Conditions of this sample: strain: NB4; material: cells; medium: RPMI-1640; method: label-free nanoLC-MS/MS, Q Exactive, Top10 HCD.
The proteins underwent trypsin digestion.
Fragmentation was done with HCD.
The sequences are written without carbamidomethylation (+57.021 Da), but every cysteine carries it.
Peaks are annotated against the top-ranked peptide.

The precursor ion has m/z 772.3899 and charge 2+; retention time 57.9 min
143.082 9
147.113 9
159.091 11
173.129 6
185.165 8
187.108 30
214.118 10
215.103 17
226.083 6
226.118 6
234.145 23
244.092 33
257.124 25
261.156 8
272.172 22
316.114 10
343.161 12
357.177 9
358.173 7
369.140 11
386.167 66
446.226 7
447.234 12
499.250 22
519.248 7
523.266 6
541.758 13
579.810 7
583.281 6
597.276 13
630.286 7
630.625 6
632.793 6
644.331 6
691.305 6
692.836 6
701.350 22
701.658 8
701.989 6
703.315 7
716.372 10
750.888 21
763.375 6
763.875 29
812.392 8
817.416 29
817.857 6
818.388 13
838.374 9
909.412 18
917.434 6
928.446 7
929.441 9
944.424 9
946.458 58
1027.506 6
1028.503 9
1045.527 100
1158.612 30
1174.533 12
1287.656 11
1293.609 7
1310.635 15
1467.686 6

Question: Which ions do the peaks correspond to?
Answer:
143.082	b1
147.113	y1
226.083	NE-H2O internal
234.145	y2
244.092	NE internal
257.124	b2
357.177	NEI internal
358.173	a3
369.140	b3-NH3
386.167	b3
446.226	y4
499.250	b4
523.266	y9 2+
579.810	y10 2+
644.331	y11 2+
692.836	y12-NH3 2+
701.350	y12 2+
716.372	y6
763.875	p-NH3 2+
817.416	y7
928.446	y8-H2O
946.458	y8
1028.503	y9-NH3
1045.527	y9
1158.612	y10
1287.656	y11
1293.609	b11-NH3
1310.635	b11

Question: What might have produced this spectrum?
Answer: [Carbamyl]-VNEIVETNRPDSK
Conf.: 99%

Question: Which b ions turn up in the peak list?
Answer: b1, b2, b3, b4 and b11.

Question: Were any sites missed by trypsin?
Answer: No site was missed.

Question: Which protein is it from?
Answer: 26S proteasome non-ATPase regulatory subunit 6 (PSMD6, Q15008), residues 350 to 362.